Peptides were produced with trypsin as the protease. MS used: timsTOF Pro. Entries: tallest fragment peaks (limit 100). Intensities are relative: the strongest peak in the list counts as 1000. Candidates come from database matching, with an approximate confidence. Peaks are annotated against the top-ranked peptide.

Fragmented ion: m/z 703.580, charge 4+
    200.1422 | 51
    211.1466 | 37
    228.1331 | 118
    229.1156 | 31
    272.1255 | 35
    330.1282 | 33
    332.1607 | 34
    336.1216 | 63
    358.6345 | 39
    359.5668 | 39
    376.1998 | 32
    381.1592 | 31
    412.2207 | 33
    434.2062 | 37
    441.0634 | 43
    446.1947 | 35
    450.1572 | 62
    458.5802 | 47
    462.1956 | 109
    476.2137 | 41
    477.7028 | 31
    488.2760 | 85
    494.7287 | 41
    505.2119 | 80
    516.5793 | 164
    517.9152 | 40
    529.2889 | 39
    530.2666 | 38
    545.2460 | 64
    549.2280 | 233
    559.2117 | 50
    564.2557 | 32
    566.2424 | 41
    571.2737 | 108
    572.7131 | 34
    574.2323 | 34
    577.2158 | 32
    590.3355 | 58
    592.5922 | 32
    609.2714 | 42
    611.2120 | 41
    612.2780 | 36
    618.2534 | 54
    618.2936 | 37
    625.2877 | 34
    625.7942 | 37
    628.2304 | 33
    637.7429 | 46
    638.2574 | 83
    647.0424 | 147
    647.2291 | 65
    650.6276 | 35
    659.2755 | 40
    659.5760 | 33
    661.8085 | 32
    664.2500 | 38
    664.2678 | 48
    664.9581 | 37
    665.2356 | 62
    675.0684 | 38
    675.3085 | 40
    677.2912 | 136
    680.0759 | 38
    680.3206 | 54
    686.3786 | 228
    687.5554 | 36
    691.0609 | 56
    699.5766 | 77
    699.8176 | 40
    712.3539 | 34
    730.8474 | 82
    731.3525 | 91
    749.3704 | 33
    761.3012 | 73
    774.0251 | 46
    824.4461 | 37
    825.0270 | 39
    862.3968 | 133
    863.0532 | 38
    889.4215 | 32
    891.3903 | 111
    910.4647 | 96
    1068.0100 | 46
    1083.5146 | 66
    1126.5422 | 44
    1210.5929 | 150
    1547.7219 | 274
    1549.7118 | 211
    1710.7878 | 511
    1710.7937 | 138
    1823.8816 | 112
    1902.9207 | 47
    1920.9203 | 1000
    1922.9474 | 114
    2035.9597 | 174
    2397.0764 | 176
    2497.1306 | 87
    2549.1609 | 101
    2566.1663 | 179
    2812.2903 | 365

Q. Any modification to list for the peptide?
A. Yes (oxidation on M5).

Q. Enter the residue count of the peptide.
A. The peptide is 24 residues long.

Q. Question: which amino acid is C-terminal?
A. Arginine, R.

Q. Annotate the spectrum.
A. 488.2760 = y4, 686.3786 = y6, 412.2207 = y7²⁺, 910.4647 = y8, 1210.5929 = y10, 730.8474 = y12²⁺, 1547.7219 = y13, 516.5793 = y13³⁺, 1710.7878 = y14, 1823.8816 = y15, 1920.9203 = y16, 2035.9597 = y17, 1068.0100 = y18²⁺, 712.3539 = y18³⁺, 2497.1306 = y21, 675.0684 = y23⁴⁺, 228.1331 = b2, 677.2912 = b6, 891.3903 = b8, 1902.9207 = y16-H2O, 2566.1663 = y22-H2O, 545.2460 = b5-H2O, 659.2755 = b6-H2O, 1083.5146 = b10-H2O, 200.1422 = a2, 336.1216 = internal STM(+15.99), 731.3525 = y12²⁺ iso1

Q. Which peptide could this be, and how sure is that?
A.
#1 NLSTM(+15.99)NVDPLYSSYHYSHPTLAER	0.99